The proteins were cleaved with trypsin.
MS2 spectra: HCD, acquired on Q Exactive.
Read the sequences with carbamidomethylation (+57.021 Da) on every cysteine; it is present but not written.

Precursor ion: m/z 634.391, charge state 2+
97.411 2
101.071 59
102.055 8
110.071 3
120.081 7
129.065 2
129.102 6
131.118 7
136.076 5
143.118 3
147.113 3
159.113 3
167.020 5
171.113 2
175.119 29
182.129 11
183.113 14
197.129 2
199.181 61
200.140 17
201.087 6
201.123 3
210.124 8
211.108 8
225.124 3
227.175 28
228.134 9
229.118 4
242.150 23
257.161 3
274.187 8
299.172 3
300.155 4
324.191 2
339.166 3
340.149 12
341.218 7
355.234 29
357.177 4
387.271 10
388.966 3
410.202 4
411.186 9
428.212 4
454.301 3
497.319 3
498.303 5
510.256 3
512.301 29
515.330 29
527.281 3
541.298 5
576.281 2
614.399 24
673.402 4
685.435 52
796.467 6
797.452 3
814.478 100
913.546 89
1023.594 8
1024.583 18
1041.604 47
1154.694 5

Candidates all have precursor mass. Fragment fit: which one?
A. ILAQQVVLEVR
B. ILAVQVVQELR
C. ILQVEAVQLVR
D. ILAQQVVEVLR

Selected: C, ILQVEAVQLVR. The b and y ions that match come to 5 for A, 4 for B, 13 for C and 5 for D.

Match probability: 0.99
Fragment matches: {"y7": 814.48, "y8": 913.55, "a2": 199.18, "Q immonium": 101.07, "y6": 685.44, "y9": 1041.60, "y9-H2O++": 512.30, "y1": 175.12, "y4": 515.33, "b3": 355.23, "b2": 227.18, "y5": 614.40, "LQ internal": 242.15, "y9-NH3": 1024.58, "QV-CO internal": 200.14, "y3": 387.27, "QV internal": 228.13, "E immonium": 102.06, "VE-H2O internal": 211.11, "y9-H2O": 1023.59, "y2": 274.19, "LQV internal": 341.22, "y7-H2O": 796.47, "EA internal": 201.09, "y4-NH3": 498.30, "y10": 1154.69, "VE internal": 229.12, "VEA internal": 300.16, "QVEA internal": 428.21, "QVE internal": 357.18, "y2-NH3": 257.16, "y7-NH3": 797.45, "AV-CO internal": 143.12, "VE-CO internal": 201.12, "QVE-H2O internal": 339.17, "b4": 454.30, "AVQ internal": 299.17, "y4-H2O": 497.32, "AV internal": 171.11}